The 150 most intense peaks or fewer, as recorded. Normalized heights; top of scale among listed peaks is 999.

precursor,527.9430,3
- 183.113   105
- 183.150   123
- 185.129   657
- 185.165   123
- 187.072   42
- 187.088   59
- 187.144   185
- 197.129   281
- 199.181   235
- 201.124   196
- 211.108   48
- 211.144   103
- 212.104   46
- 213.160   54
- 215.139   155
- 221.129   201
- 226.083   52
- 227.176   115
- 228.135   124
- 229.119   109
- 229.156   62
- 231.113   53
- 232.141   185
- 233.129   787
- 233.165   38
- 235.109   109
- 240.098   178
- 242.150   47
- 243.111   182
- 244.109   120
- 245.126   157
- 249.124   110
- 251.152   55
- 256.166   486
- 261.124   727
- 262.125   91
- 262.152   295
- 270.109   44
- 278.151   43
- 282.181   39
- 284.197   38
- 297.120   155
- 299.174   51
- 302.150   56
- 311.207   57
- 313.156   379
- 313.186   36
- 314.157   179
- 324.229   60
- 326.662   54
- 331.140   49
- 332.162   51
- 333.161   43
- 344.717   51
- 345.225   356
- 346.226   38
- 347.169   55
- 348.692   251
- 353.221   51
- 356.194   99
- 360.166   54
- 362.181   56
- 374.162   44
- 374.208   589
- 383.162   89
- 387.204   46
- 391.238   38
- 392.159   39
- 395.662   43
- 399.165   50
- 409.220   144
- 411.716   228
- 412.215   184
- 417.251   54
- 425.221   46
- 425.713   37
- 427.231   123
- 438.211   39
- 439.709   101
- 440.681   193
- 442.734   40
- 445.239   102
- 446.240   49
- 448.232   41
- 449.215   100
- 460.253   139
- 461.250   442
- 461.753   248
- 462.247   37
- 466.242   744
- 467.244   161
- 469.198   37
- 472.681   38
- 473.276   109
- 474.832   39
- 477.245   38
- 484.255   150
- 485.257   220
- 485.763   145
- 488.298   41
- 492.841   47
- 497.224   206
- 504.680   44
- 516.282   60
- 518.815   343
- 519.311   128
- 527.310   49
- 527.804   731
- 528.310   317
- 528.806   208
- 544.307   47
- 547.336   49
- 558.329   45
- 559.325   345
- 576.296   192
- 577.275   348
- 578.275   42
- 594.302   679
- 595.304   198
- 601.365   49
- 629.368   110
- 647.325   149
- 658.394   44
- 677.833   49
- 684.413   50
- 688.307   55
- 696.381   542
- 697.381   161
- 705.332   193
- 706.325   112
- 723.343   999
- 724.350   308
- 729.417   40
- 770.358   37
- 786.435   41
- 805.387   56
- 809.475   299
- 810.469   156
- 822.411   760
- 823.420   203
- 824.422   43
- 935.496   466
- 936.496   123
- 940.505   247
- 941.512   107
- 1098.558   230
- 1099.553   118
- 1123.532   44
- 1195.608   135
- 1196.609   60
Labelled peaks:
  185.129 b(2)
  245.126 y(2)-NH3
  256.166 b(3)
  262.152 y(2)
  374.208 internal-PYL
  387.204 b(4)
  409.220 y(3)
  448.232 y(4)-H2O
  449.215 y(4)-NH3
  466.242 y(4)
  467.244 y(4) iso1
  473.276 internal-PYLV
  484.255 b(5)
  576.296 y(5)-H2O
  577.275 y(5)-NH3
  578.275 y(5)-NH3 iso1
  594.302 y(5)
  595.304 y(5) iso1
  647.325 b(6)
  705.332 y(6)-H2O
  723.343 y(6)
  724.350 y(6) iso1
  805.387 y(7)-NH3
  822.411 y(7)
  823.420 y(7) iso1
  824.422 y(7) iso2
  935.496 y(8)
  936.496 y(8) iso1
  1098.558 y(9)
  1099.553 y(9) iso1
  1195.608 y(10)
  1196.609 y(10) iso1
Suggested sequence: ALAMPYLVEQGFSR
ID confidence: very strong
Modifications: none
Molecular formula: C72H112N18O20S
Mass error: +3.2 ppm
Bond coverage: 11 of 13
Neutral mass: 1580.807 Da
Cleavage: one end was not made by the enzyme
Residues whose order the peaks leave open: A1-L2, S13-R14

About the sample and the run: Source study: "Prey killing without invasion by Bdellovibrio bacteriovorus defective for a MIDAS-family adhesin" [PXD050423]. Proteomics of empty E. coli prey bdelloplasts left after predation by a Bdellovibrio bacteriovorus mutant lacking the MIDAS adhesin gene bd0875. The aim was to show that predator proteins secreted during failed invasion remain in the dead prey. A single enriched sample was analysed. Recorded for this sample: organism: Escherichia coli prey with Bdellovibrio bacteriovorus predator; strain: B. bacteriovorus HD100 Δbd0875 on E. coli S17-1; material: empty bdelloplasts enriched by Percoll gradient; genotype: predator deletion of bd0875 (MIDAS adhesin). Cleaved with trypsin. Instrument: Q Exactive, HCD.